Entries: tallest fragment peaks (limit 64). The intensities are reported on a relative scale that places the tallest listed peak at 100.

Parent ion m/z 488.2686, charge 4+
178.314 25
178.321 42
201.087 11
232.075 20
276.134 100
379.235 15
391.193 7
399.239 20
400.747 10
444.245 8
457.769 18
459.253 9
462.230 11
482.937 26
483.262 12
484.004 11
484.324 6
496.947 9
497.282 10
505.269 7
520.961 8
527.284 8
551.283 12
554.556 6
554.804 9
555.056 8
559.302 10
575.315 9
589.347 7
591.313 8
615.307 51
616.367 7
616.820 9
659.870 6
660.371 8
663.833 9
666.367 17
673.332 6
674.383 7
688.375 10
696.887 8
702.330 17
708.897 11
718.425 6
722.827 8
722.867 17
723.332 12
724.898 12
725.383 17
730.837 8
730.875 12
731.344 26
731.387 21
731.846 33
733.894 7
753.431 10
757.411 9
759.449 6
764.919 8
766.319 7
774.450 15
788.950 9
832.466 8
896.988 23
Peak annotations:
- y3 +SER, 391.19
- y4 +A, 462.23
- y5 +I, 575.32
- y6 +V, 674.38
- y15++, 764.92
- b13++, 688.38
- b13+++, 459.25
- b14+++ +I, 496.95
- c13++, 696.89
- c14++ +I, 753.43
- c15++ +A, 788.95
- c16++ +S, 832.47
- c17++ +E, 896.99
- b14+++ M+1, 497.28
Sequence: RHQAVLESGGLQVIASER (prob. 0.90)
Molecular formula: C82H140N28O27; Share of listed intensity explained: 15%; Bond coverage: 7 of 17; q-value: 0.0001

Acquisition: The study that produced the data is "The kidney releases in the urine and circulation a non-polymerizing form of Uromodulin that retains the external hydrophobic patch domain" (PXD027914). The digesting enzyme was trypsin. Fragmentation = EThcD.